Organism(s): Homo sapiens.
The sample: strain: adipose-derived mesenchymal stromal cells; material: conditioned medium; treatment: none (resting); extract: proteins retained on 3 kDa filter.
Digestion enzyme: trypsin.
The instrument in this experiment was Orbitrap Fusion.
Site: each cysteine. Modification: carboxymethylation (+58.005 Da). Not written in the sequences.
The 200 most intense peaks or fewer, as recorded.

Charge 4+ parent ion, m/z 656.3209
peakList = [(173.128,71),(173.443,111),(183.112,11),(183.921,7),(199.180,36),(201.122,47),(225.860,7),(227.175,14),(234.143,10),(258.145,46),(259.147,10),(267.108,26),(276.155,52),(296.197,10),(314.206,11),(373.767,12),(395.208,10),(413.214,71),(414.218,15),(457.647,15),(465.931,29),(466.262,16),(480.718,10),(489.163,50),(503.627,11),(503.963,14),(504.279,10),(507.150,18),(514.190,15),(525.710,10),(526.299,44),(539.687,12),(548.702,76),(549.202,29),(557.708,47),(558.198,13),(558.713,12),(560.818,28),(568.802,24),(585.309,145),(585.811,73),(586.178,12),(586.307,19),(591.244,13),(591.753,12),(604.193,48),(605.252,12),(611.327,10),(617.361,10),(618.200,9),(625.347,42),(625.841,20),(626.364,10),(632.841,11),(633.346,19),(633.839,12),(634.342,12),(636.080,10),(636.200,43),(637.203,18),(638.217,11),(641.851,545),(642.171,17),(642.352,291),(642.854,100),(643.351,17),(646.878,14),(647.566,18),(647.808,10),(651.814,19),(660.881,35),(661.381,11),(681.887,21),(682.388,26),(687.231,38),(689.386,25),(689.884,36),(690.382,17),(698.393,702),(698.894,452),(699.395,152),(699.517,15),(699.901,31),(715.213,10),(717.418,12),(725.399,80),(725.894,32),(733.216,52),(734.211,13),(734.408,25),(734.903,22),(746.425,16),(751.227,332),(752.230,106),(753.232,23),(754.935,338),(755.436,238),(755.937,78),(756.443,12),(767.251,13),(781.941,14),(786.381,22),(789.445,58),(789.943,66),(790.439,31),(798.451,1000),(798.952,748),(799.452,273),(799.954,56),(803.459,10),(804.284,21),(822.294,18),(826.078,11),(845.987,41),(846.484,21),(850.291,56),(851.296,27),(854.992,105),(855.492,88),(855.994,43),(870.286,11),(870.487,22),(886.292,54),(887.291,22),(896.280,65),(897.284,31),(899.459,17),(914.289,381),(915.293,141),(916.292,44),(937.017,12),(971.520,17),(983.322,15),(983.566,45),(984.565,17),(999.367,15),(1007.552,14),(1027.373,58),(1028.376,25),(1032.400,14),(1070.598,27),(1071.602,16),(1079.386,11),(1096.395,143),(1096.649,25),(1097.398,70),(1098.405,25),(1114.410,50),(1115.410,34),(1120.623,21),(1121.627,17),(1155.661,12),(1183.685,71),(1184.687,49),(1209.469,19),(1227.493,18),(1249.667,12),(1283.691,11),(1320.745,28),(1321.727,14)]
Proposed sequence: M[Oxidation]PCTEDYLSLILNRLCVLHEK (prob. 98%)
Chemical formula: C113H184N28O37S3; Theoretical neutral mass: 2621.2539 Da; Precursor mass error: +0.2 ppm; Backbone bonds with an ion: 13 of 20; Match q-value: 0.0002; Neutral mass: 2621.254 Da
Assignments: {"276.155": "y(2)", "413.214": "y(3)", "526.299": "y(4)", "786.381": "y(6)", "899.459": "y(7)", "585.309": "y(9) 2+", "641.851": "y(10) 2+", "698.393": "y(11) 2+", "465.931": "y(11) 3+", "754.935": "y(12) 2+", "503.627": "y(12) 3+", "798.451": "y(13) 2+", "854.992": "y(14) 2+", "636.200": "b(5)", "751.227": "b(6)", "914.289": "b(7)", "1027.373": "b(8)", "1114.410": "b(9)", "1227.493": "b(10)", "258.145": "y(2)-H2O", "395.208": "y(3)-H2O", "632.841": "y(10)-H2O 2+", "689.386": "y(11)-H2O 2+", "689.884": "y(11)-NH3 2+", "746.425": "y(12)-NH3 2+", "789.445": "y(13)-H2O 2+", "789.943": "y(13)-NH3 2+", "845.987": "y(14)-H2O 2+", "687.231": "b(6)-CH4SO", "733.216": "b(6)-H2O", "850.291": "b(7)-CH4SO", "896.280": "b(7)-H2O", "1096.395": "b(9)-H2O", "886.292": "a(7)", "651.814": "precursor-H2O 4+", "173.128": "int. LS-CO", "183.112": "int. LS-H2O", "199.180": "int. LI-CO", "201.122": "int. LS", "227.175": "int. LI", "267.108": "int. HE", "296.197": "int. LSL-H2O", "314.206": "int. LSL", "489.163": "int. PCTE", "604.193": "int. PCTED", "767.251": "int. PCTEDY", "259.147": "y(2)-H2O iso1", "414.218": "y(3) iso1", "466.262": "y(11) 3+ iso1", "503.963": "y(12) 3+ iso1", "585.811": "y(9) 2+ iso1", "586.307": "y(9) 2+ iso2", "637.203": "b(5) iso1", "642.352": "y(10) 2+ iso1", "642.854": "y(10) 2+ iso2", "643.351": "y(10) 2+ iso3", "690.382": "y(11)-NH3 2+ iso1", "698.894": "y(11) 2+ iso1", "699.395": "y(11) 2+ iso2", "699.901": "y(11) 2+ iso3", "752.230": "b(6) iso1", "753.232": "b(6) iso2", "755.436": "y(12) 2+ iso1", "755.937": "y(12) 2+ iso2", "756.443": "y(12) 2+ iso3", "790.439": "y(13)-NH3 2+ iso1", "798.952": "y(13) 2+ iso1", "799.452": "y(13) 2+ iso2", "799.954": "y(13) 2+ iso3", "846.484": "y(14)-H2O 2+ iso1", "851.296": "b(7)-CH4SO iso1", "855.492": "y(14) 2+ iso1", "855.994": "y(14) 2+ iso2", "887.291": "a(7) iso1", "897.284": "b(7)-H2O iso1", "915.293": "b(7) iso1", "916.292": "b(7) iso2", "1028.376": "b(8) iso1", "1097.398": "b(9)-H2O iso1", "1098.405": "b(9)-H2O iso2", "1115.410": "b(9) iso1"}